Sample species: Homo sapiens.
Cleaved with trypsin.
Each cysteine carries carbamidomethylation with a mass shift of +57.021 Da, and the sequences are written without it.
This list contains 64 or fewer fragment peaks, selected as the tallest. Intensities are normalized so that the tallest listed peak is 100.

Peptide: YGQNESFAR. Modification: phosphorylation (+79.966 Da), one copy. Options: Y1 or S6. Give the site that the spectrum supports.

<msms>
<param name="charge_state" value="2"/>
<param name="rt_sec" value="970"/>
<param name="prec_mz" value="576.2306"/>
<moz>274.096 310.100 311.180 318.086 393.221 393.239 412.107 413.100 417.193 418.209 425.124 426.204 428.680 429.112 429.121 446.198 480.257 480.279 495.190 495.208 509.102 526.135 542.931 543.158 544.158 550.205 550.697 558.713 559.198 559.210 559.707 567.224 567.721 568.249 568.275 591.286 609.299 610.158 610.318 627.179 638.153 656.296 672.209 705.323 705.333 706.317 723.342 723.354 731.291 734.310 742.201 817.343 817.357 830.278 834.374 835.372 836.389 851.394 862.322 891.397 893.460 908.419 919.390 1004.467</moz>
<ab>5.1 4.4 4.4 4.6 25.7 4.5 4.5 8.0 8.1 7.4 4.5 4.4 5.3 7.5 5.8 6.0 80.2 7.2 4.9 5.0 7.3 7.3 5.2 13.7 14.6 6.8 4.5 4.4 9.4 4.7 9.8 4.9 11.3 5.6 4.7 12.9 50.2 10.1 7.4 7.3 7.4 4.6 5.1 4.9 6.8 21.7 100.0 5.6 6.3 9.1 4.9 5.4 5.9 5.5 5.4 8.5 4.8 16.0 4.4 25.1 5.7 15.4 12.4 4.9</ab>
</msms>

The position is Y1, as in Y[Phospho]GQNESFAR. What is seen for y4 at 480.257, y5 at 609.299 and y6 at 723.342 fits Y1 and does not fit S6.

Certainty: 99%
Annotation:
mz,ion
393.221,y3
480.257,y4
609.299,y5
723.342,y6
851.394,y7
426.204,y7++
908.419,y8
429.121,b3
543.158,b4
672.209,b5
591.286,y5-H2O
705.333,y6-H2O
706.317,y6-NH3
834.374,y7-NH3
417.193,y7-H2O++
891.397,y8-NH3
446.198,y8-NH3++
526.135,b4-NH3
742.201,b6-NH3
567.224,parent-H2O++
567.721,parent-NH3++